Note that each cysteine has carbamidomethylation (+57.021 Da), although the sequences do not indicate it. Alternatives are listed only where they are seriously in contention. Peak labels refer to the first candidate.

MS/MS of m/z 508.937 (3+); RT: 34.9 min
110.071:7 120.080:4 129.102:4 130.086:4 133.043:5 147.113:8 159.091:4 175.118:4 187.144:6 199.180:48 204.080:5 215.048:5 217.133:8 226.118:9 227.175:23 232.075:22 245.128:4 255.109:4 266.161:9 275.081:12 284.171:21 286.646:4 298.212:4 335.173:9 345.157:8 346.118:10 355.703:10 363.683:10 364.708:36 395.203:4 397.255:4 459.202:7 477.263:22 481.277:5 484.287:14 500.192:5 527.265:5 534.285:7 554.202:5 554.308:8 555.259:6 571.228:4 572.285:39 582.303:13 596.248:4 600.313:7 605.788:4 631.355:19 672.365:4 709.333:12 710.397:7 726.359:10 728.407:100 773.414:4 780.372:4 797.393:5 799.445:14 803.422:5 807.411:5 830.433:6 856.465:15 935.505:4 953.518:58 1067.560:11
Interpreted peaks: y1 = 147.113; y2 = 284.171; y3 = 397.255; y4 = 484.287; y5 = 631.355; y6 = 728.407; y6^2 = 364.708; y7 = 799.445; y8 = 856.465; y9 = 953.518; y9^2 = 477.263; y10 = 1067.560; y10^2 = 534.285; b2 = 227.175; b3 = 298.212; b5 = 572.285; b7 = 726.359; b8 = 797.393; y1-H2O = 129.102; y1-NH3 = 130.086; y2-H2O = 266.161; y6-H2O = 710.397; y6-H2O^2 = 355.703; y9-H2O = 935.505; y11-NH3^2 = 605.788; b5-NH3 = 555.259; b7-NH3 = 709.333; b8-NH3 = 780.372; a2 = 199.180; internal-AC-CO = 204.080; internal-PF-CO = 217.133; internal-PGA = 226.118; internal-AC = 232.075; internal-PF = 245.128; internal-CN = 275.081; internal-LAC = 345.157; internal-ACN = 346.118; internal-LACN = 459.202; internal-PFSLH = 582.303; imm H = 110.071; imm F = 120.080; imm C(cam) = 133.043
Suggested sequence: ILACNPGAPFSLHK (0.99)
Chemical formula: C69H109N19O18S
Monoisotopic mass: 1523.7919 Da
Bond coverage: 12 of 13
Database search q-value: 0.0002
Cleavage: one end was not made by the enzyme
Order taken from the database: none

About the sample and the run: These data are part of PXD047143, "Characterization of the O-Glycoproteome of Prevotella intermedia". Sample organism: Prevotella intermedia ATCC 25611 = DSM 20706. Experimental condition: strain: ATCC 25611. Proteins were digested with trypsin. The spectra were recorded on Orbitrap Fusion Lumos.